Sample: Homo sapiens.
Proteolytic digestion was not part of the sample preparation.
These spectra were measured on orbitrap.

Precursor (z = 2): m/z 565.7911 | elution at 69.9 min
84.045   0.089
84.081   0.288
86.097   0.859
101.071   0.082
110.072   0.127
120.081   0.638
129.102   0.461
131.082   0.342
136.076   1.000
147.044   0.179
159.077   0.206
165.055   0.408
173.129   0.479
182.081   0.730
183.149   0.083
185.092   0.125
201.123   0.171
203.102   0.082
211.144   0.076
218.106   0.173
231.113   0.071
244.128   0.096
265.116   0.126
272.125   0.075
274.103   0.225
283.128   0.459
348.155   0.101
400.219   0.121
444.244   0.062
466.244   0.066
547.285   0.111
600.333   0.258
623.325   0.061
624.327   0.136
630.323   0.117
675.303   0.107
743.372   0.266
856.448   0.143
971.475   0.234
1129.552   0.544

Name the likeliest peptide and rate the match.
SLKDGVFTTY, 0.99

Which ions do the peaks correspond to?
84.081,imm K-17
86.097,imm L/I
120.081,imm F
136.076,imm Y
173.129,a2
182.081,y1
185.092,int TT-18
201.123,b2
203.102,int TT
244.128,int KD
265.116,y2-18
272.125,int DGV
283.128,y2
400.219,int KDGV
444.244,b4
466.244,b9-18^2+
600.333,b6